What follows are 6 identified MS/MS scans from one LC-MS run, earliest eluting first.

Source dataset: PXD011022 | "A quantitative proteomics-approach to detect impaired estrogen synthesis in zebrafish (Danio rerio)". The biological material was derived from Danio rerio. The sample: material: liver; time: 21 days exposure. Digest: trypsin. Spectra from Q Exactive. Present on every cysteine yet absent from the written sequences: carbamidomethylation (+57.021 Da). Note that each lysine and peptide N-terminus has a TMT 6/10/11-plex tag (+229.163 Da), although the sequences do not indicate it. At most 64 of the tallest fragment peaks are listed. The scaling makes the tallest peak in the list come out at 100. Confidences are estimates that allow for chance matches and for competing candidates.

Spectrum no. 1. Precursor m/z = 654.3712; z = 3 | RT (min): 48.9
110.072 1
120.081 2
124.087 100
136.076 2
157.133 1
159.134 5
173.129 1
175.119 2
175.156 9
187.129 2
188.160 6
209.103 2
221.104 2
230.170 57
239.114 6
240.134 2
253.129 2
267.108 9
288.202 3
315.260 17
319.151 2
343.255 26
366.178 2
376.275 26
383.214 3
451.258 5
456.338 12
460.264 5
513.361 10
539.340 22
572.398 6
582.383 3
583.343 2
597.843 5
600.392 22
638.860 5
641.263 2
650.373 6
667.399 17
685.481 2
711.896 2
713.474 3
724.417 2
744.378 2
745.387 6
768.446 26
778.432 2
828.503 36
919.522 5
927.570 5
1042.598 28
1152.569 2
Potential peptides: {"LLGSLDIDHTQYK": "very strong, 99%"}
PTMs: only the fixed ones
Formula: C83[13C]8H147N19[15N]2O26
Share of listed intensity explained: 58%
Cleavages seen: 10 of 12
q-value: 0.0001
Order not fixed by the main ion series: I7-H9
Peak assignments:
| m/z | ion |
|---|---|
| 376.275 | y(1) |
| 539.340 | y(2) |
| 667.399 | y(3) |
| 768.446 | y(4) |
| 343.255 | b(1) |
| 456.338 | b(2) |
| 513.361 | b(3) |
| 600.392 | b(4) |
| 713.474 | b(5) |
| 828.503 | b(6) |
| 711.896 | b(11)^2+ |
| 650.373 | y(3)-17 |
| 582.383 | b(4)-18 |
| 638.860 | b(10)-18^2+ |
| 315.260 | a(1) |
| 572.398 | a(4) |
| 685.481 | a(5) |
| 221.104 | internal HT-18 |
| 239.114 | internal HT |
| 366.178 | internal IDH |
| 110.072 | imm(H) |
| 136.076 | imm(Y) |
| 230.170 | cleaved tag |

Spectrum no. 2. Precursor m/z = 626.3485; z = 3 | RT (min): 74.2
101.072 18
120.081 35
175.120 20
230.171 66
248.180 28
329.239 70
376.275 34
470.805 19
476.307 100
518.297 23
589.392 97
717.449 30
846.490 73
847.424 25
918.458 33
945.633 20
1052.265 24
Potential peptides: {"VFIQELAGSGQLTER": "very strong, 99%"}
PTMs: only the fixed ones
Formula: C80[13C]4H138N21[15N]O26
Share of listed intensity explained: 82%
Cleavages seen: 9 of 14
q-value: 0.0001
Order not fixed by the main ion series: G8-Q11, L12-E14
Peak assignments:
| m/z | ion |
|---|---|
| 175.120 | y(1) |
| 518.297 | y(4) |
| 847.424 | y(8) |
| 918.458 | y(9) |
| 329.239 | b(1) |
| 476.307 | b(2) |
| 589.392 | b(3) |
| 717.449 | b(4) |
| 846.490 | b(5) |
| 101.072 | imm(Q) |
| 120.081 | imm(F) |
| 230.171 | cleaved tag |

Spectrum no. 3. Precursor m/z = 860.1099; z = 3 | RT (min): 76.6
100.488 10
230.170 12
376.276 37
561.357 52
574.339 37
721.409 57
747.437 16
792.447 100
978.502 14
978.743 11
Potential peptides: {"SVSAFAPICNPVQCAWGQK": "strong, 90%"}
PTMs: only the fixed ones
Formula: C109[13C]8H182N28[15N]2O31S2
Share of listed intensity explained: 94%
Cleavages seen: 7 of 18
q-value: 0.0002
Order not fixed by the main ion series: S1-A4, P7-Q13, C14-A15, G17-Q18
Peak assignments:
| m/z | ion |
|---|---|
| 376.276 | y(1) |
| 561.357 | y(3) |
| 747.437 | y(4) |
| 978.502 | y(6) |
| 574.339 | b(4) |
| 721.409 | b(5) |
| 792.447 | b(6) |
| 230.170 | cleaved tag |

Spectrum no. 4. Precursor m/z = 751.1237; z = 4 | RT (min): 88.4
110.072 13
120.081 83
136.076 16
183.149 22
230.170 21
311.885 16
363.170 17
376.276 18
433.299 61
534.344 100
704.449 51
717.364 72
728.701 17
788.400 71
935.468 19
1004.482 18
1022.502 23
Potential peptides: {"TAEEGAFSPIYCAVAEENEGITGK": "strong, 90%"}
PTMs: only the fixed ones
Formula: C125[13C]8H207N29[15N]2O45S
Share of listed intensity explained: 89%
Cleavages seen: 8 of 23
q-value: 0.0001
Order not fixed by the main ion series: T1-G5, P9-E19, G20-I21
Peak assignments:
| m/z | ion |
|---|---|
| 376.276 | y(1) |
| 433.299 | y(2) |
| 534.344 | y(3) |
| 704.449 | y(5) |
| 717.364 | b(5) |
| 788.400 | b(6) |
| 935.468 | b(7) |
| 1022.502 | b(8) |
| 1004.482 | b(8)-18 |
| 363.170 | internal GAFS |
| 120.081 | imm(F) |
| 136.076 | imm(Y) |
| 230.170 | cleaved tag |

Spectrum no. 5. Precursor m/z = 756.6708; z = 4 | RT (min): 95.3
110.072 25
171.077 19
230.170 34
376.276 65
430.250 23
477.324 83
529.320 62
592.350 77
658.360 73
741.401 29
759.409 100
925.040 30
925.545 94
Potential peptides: {"EAVETLTSDPLYYRPVAIALDTK": "strong, 90%"}
PTMs: only the fixed ones
Formula: C132[13C]8H225N29[15N]2O42
Share of listed intensity explained: 81%
Cleavages seen: 8 of 22
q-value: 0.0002
Order not fixed by the main ion series: E1-A2, L6-D9, P10-L20
Peak assignments:
| m/z | ion |
|---|---|
| 376.276 | y(1) |
| 477.324 | y(2) |
| 592.350 | y(3) |
| 925.040 | y(14)^2+ |
| 430.250 | b(2) |
| 529.320 | b(3) |
| 658.360 | b(4) |
| 759.409 | b(5) |
| 741.401 | b(5)-18 |
| 230.170 | cleaved tag |

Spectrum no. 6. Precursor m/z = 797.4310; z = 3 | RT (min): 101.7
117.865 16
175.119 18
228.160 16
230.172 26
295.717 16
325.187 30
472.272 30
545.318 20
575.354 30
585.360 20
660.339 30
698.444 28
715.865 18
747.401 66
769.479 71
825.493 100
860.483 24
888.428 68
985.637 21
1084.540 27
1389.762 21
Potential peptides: {"EVSDNNLTLTLTLGDIVSTR": "strong, 90%"}
PTMs: only the fixed ones
Formula: C99[13C]4H177N26[15N]O37
Share of listed intensity explained: 49%
Cleavages seen: 7 of 19
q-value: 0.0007
Order not fixed by the main ion series: E1-S3, L7-T12, G14-D15, I16-T19
Peak assignments:
| m/z | ion |
|---|---|
| 175.119 | y(1) |
| 575.354 | y(5) |
| 747.401 | y(7) |
| 860.483 | y(8) |
| 545.318 | b(3) |
| 660.339 | b(4) |
| 888.428 | b(6) |
| 472.272 | y(9)-18^2+ |
| 1084.540 | b(8)-18 |
| 230.172 | cleaved tag |